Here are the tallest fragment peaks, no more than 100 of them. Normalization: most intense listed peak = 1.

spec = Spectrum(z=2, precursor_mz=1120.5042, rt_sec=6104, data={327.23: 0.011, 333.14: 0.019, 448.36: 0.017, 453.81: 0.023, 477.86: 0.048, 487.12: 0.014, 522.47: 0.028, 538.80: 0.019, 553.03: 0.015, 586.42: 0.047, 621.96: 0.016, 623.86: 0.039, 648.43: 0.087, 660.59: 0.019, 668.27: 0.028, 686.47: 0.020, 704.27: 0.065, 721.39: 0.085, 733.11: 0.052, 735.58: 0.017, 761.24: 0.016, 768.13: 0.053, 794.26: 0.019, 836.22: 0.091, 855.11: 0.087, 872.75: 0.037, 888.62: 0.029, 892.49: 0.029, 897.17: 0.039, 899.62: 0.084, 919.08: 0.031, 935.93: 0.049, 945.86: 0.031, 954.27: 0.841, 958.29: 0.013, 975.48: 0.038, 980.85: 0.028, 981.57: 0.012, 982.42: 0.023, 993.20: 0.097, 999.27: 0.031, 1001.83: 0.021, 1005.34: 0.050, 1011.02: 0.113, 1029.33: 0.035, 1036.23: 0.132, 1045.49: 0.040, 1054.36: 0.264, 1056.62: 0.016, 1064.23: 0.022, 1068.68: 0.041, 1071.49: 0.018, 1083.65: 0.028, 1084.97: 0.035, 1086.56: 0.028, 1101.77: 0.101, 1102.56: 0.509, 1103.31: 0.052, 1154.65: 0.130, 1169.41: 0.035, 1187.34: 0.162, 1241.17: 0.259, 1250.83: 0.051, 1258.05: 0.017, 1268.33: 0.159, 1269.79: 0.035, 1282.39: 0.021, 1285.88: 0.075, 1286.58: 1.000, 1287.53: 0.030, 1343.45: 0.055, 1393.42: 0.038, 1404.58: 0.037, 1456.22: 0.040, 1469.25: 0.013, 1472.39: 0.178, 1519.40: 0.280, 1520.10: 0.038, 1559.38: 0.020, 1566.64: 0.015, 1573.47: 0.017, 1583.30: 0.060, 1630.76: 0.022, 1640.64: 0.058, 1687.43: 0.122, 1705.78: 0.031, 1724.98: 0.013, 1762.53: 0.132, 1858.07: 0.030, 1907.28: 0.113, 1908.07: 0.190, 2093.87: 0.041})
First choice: YSNIGSVDYSTVGETNGYLSN, probability 0.99
Calculated mass: 2238.9917 Da
Precursor mass error: +1.0 ppm
Matched intensity: 55%
Backbone bonds with an ion: 12 of 20
Termini: one end was not made by the enzyme
Peaks accounted for: 1286.58 b12; 954.27 y9; 1519.40 y14; 1241.17 y12; 1472.39 b14; 1187.34 b11; 1268.33 b12-H2O; 1036.23 y10-NH3; 1762.53 y17; 1154.65 y11; 1687.43 b16; 836.22 b8; 721.39 b7; 704.27 b7-NH3; 1343.45 b13; 768.13 y7; 897.17 y8; 1404.58 y13; 1169.41 b11-H2O; 1705.78 y16; 999.27 b9; 1287.53 b12 13C; 1086.56 b10; 982.42 b9-NH3; 1573.47 b15; 553.03 y5

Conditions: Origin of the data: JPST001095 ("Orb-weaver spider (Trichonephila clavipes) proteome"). Source organism: Trichonephila clavipes. Experimental condition: material: dragline silk. The digestion used trypsin. The experiment used LTQ Orbitrap as its mass spectrometer. Fragments were measured at unit resolution, so match them within 0.5 m/z.